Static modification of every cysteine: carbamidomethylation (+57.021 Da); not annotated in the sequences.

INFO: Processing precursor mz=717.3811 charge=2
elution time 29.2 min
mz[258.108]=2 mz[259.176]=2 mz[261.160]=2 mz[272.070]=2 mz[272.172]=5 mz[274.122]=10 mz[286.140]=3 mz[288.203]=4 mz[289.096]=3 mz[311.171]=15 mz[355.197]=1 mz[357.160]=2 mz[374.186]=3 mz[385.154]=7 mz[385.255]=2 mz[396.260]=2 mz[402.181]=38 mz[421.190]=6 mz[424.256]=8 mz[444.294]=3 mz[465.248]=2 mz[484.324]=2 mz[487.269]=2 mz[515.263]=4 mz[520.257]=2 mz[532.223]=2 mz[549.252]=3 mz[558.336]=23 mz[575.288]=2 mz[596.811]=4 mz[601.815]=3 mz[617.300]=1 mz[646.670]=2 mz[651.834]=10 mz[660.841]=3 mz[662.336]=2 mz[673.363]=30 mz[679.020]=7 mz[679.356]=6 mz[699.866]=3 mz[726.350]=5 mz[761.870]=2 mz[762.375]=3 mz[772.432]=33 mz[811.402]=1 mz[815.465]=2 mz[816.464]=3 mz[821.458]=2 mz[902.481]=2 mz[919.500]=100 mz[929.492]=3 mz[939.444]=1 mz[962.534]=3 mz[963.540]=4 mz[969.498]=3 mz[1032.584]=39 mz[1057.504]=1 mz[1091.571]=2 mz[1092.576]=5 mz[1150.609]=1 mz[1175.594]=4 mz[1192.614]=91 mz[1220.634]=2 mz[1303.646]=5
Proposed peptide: LQCIFVDNGVLR (prob. 99%)
Modifications: only the fixed ones
Elemental formula: C63H104N18O18S
Calculated mass: 1432.7497 Da
Precursor error: -1.4 ppm
Intensity explained: 79%
Bonds covered: 9 of 11
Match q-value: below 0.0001
Peak labels:
288.203: y2
444.294: y4
558.336: y5
673.363: y6
772.432: y7
919.500: y8
1032.584: y9
1192.614: y10
596.811: y10 2+
660.841: y11 2+
402.181: b3
515.263: b4
662.336: b5
902.481: y8-NH3
1175.594: y10-NH3
1303.646: y11-NH3
651.834: y11-H2O 2+
385.154: b3-NH3
374.186: a3
487.269: a4
261.160: int(IF)
274.122: int(CI)
289.096: int(QC)
421.190: int(CIF)
520.257: int(CIFV)
549.252: int(QCIF)

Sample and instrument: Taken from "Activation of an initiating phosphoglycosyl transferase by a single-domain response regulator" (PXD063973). Sample origin: Myxococcus xanthus DK 1622. Digest: trypsin. Note that the data were acquired on Orbitrap Exploris 480 with HCD fragmentation.